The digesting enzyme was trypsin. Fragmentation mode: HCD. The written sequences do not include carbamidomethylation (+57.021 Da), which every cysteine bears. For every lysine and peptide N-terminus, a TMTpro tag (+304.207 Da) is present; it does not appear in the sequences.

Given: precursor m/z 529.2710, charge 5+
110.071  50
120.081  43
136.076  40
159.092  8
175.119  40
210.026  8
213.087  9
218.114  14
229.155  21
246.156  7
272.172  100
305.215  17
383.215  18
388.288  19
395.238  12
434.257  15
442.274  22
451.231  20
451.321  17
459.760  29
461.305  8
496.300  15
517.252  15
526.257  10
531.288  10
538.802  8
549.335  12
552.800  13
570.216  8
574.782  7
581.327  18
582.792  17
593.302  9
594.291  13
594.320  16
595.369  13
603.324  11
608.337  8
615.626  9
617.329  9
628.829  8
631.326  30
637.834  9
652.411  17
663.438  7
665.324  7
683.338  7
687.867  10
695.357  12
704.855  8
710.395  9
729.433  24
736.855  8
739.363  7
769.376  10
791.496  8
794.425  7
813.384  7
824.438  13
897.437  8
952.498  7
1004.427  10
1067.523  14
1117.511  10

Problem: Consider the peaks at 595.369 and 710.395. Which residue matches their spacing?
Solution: The step is 115.026; aspartate (D) has residue mass 115.027 and matches it.

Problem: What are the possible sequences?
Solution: HPLHEWTCLPDQNDVIHAR 99%

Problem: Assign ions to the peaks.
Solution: 110.071 -> immonium H; 159.092 -> immonium W; 175.119 -> y1; 246.156 -> y2; 305.215 -> intact tag; 383.215 -> y3; 395.238 -> b4++; 442.274 -> b1; 459.760 -> b5++; 496.300 -> y4; 552.800 -> b6++; 570.216 -> internal-PDQND; 582.792 -> y10++; 594.320 -> b7-H2O++; 595.369 -> y5; 603.324 -> b7++; 652.411 -> b3; 683.338 -> b8++; 710.395 -> y6; 824.438 -> y7; 952.498 -> y8; 1067.523 -> y9